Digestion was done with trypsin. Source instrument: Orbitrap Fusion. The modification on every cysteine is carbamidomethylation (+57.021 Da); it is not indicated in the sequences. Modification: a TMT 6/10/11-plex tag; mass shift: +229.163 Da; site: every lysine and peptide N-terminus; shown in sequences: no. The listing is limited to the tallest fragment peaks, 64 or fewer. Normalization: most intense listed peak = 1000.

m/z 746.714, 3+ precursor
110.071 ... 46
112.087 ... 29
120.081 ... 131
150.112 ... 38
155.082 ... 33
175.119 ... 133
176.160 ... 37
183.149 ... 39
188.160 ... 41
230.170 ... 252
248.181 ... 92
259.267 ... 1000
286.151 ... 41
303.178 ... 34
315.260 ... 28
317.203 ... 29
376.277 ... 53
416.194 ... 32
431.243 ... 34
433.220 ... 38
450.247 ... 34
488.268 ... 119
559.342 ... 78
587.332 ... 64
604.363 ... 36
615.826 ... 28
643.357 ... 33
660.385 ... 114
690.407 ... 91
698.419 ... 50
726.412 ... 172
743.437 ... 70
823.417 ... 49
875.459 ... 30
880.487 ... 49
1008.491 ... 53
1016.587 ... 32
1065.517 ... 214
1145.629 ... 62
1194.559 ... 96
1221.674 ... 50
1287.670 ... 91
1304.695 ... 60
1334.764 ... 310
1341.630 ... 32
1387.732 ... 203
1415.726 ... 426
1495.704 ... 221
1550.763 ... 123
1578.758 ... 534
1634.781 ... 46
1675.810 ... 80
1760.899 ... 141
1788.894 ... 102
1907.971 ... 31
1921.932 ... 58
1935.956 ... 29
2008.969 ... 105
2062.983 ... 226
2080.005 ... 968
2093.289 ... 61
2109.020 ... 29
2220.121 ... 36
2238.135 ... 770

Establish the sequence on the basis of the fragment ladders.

The precursor ion at m/z 746.714 carries charge 3+, so its neutral mass is 2237.120 Da.

y ions in order from the C-terminus, measured from water plus a proton (19.018):
y1 175.119: +156.101 = R
y2 303.178: +128.059 = Q
y3 450.247: +147.069 = F
y5 660.385: +210.138 = a gap that could be L/I + P
y6 823.417: +163.032 = M(+31.99)
y8 1008.491: +185.074 = a gap that could be A + N, or G + Q
y9 1065.517: +57.026 = G
y10 1194.559: +129.042 = E
y11 1341.630: +147.071 = F
y13 1495.704: +154.074 = a gap that could be G + P
y(n) 1921.932: +426.228 = a gap of unknown composition
Spacing between the final y ion and MH+: 316.20 = S with the terminal +229.16

Stepping through the b ions from the N-terminus, beginning from a proton (1.007):
b1 317.203: +316.196 = S with the terminal +229.16
b(n) 431.243: +114.040 = tentatively N, or G + G
b(n) 488.268: +57.025 = G
b(n) 587.332: +99.064 = V
b(n) 743.437: +156.105 = R
b(n) 1287.670: +544.233 = a gap of unknown composition
b(n) 1415.726: +128.056 = Q
b(n) 1578.758: +163.032 = M(+31.99)
b(n) 1675.810: +97.052 = P
b(n) 1788.894: +113.084 = L/I
b(n) 1935.956: +147.062 = F
Last b ion to whole peptide (MH+, less water): 284.16 = a gap that could be Q + R

From b 1287.670, y 1008.491 and the neutral mass: 57.03 = G

Sequence with mass gaps: S{114.040}GVR{154.074}FEGGQM[Dioxidation]PLFQR. L = Leu or Ile.

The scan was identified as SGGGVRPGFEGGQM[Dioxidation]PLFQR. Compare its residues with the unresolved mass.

- GG: calculated 114.043, observed 114.040
- PG: calculated 154.074, observed 154.074
Total: 2237.121 Da calculated, 2237.120 Da from the precursor.

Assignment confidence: 90%
Peak identities: {"175.119": "y1", "303.178": "y2", "450.247": "y3", "660.385": "y5", "823.417": "y6", "1008.491": "y8", "1065.517": "y9", "1194.559": "y10", "1341.630": "y11", "1495.704": "y13", "1921.932": "y18", "317.203": "b1", "431.243": "b3", "488.268": "b4", "587.332": "b5", "743.437": "b6", "615.826": "b11²⁺", "1287.670": "b12", "1415.726": "b13", "1578.758": "b14", "1675.810": "b15", "1788.894": "b16", "1935.956": "b17", "286.151": "y2-NH3", "433.220": "y3-NH3", "643.357": "y5-NH3", "1634.781": "y14-NH3", "726.412": "b6-NH3", "880.487": "b8-NH3", "559.342": "a5", "1387.732": "a13", "1550.763": "a14", "1760.899": "a16", "1907.971": "a17", "2238.135": "p", "112.087": "immonium R-NH3", "120.081": "immonium F", "230.170": "tag ion"}